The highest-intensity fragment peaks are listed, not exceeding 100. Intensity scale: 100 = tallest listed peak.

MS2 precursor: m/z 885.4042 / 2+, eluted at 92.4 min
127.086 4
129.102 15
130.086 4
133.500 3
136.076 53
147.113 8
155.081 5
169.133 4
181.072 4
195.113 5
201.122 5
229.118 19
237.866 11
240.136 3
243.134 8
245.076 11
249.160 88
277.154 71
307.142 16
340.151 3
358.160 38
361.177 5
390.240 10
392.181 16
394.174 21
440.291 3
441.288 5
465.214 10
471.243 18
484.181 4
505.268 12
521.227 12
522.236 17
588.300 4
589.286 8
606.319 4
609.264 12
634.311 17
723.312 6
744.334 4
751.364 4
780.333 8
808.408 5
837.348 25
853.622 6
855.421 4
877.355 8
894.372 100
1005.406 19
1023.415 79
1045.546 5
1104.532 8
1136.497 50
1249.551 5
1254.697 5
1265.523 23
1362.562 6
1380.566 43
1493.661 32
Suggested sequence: LYLDELEGGGNSGASC(+57.02)K - confident
Modified residues: carbamidomethylation on C16
Calculated monoisotopic mass: 1768.7938 Da
Source protein: Golgi-associated PDZ and coiled-coil motif-containing protein (Gopc, A0A8I5ZTW6)
Measured neutral mass: 1768.794 Da
Order taken from the database: L1-Y2
Marked peaks:
m/z 129.102: y1-H2O
m/z 130.086: y1-NH3
m/z 136.076: immonium Y
m/z 147.113: y1
m/z 201.122: int. LD-CO
m/z 229.118: int. LD
m/z 243.134: int. EL
m/z 245.076: int. DE
m/z 249.160: a2
m/z 277.154: b2
m/z 307.142: y2
m/z 340.151: int. LDE-H2O
m/z 358.160: int. LDE
m/z 390.240: b3
m/z 392.181: int. YLD
m/z 394.174: y3
m/z 465.214: y4
m/z 471.243: int. LDEL
m/z 505.268: b4
m/z 521.227: int. YLDE
m/z 522.236: y5
m/z 609.264: y6
m/z 634.311: b5
m/z 723.312: y7
m/z 780.333: y8
m/z 837.348: y9
m/z 877.355: y10-NH3
m/z 894.372: y10
m/z 1005.406: y11-H2O
m/z 1023.415: y11
m/z 1136.497: y12
m/z 1265.523: y13
m/z 1362.562: y14-H2O
m/z 1380.566: y14
m/z 1493.661: y15

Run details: The biological material was derived from Rattus norvegicus. NGF-differentiated PC12 cells were lysed in 8 M urea, reduced, alkylated and digested with trypsin/Lys-C; phosphopeptides were enriched with TiO2. Nano-LC on a PepMap C18 column, 180 min gradient, Q Exactive, label-free quantification. Proteins were proteolysed with trypsin. Mass spectrometer used: Q Exactive.